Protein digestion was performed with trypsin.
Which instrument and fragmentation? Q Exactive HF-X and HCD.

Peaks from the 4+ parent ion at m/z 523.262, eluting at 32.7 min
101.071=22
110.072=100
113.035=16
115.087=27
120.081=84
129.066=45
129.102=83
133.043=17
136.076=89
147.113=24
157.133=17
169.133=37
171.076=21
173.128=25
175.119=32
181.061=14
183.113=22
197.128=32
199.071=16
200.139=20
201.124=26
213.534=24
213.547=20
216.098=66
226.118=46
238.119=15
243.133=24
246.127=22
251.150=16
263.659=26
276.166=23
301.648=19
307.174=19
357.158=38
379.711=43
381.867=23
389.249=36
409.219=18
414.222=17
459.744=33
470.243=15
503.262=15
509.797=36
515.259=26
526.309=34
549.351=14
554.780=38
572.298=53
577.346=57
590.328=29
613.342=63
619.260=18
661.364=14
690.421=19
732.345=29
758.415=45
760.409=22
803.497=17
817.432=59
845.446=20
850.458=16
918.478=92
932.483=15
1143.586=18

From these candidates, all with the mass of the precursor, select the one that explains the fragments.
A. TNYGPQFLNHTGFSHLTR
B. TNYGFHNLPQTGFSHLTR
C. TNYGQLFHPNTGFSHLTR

Choice B, TNYGFHNLPQTGFSHLTR.

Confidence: confident
Labelled peaks: 101.071 is imm(Q); 110.072 is imm(H); 120.081 is imm(F); 136.076 is imm(Y); 175.119 is y1; 199.071 is b2-NH3; 216.098 is b2; 226.118 is internal PQ; 251.150 is internal HL; 263.659 is y4 2+; 276.166 is y2; 307.174 is y5 2+; 381.867 is y10 3+; 389.249 is y3; 409.219 is y7 2+; 459.744 is y8 2+; 503.262 is y13 3+; 515.259 is y9-NH3 2+; 526.309 is y4; 572.298 is y10 2+; 613.342 is y5; 760.409 is y6; 817.432 is y7; 918.478 is y8; 1143.586 is y10